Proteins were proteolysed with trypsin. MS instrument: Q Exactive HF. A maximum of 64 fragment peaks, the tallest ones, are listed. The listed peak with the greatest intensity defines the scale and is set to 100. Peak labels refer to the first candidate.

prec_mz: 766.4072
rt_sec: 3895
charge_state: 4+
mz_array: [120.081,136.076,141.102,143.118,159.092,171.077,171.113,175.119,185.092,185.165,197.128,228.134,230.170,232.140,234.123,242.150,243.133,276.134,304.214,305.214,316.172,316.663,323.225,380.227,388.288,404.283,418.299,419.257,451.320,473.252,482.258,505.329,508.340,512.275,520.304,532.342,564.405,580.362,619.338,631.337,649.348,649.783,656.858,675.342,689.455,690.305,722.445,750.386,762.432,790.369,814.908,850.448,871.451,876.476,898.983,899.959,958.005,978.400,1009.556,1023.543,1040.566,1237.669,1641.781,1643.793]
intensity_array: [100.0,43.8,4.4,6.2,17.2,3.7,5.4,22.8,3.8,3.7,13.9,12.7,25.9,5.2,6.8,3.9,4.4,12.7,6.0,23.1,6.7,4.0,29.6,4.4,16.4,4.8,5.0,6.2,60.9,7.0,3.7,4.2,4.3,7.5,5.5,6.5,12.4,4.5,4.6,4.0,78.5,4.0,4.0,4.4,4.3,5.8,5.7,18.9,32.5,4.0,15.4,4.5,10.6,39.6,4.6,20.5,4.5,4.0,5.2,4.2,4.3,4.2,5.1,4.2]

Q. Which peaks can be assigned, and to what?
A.
451.320 → y1 +K(tmtpro)
304.214 → y2++ +R
722.445 → y3 +D
1009.556 → y6 +TAD
1237.669 → y8 +EV
619.338 → y8++
750.386 → y10++ +FD
814.908 → y11++ +E
871.451 → y12++ +I
899.959 → y13++ +G
419.257 → b1 +(tmtpro)-N
520.304 → b2 +T
649.348 → b3 +E
762.432 → b4 +I
876.476 → b5 +N
1023.543 → b6 +F
631.337 → b3-H2O
143.118 → internal LG-CO
171.113 → internal LG
228.134 → internal IN
242.150 → internal QL
243.133 → internal EI
276.134 → internal FQ
120.081 → F immonium
305.214 → intact tag

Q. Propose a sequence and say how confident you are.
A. (tmtpro)-NTEINFQLGIEFDEVTADDRK(tmtpro) (high)

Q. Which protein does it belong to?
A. Fatty acid-binding protein, heart (Fabp3, P11404), residues 60 to 80.

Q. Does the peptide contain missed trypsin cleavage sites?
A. Missed sites: 1, after R20.

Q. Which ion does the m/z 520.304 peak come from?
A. At m/z 520.304: b2, corresponding to the first 2 residues (NT), charge 1+.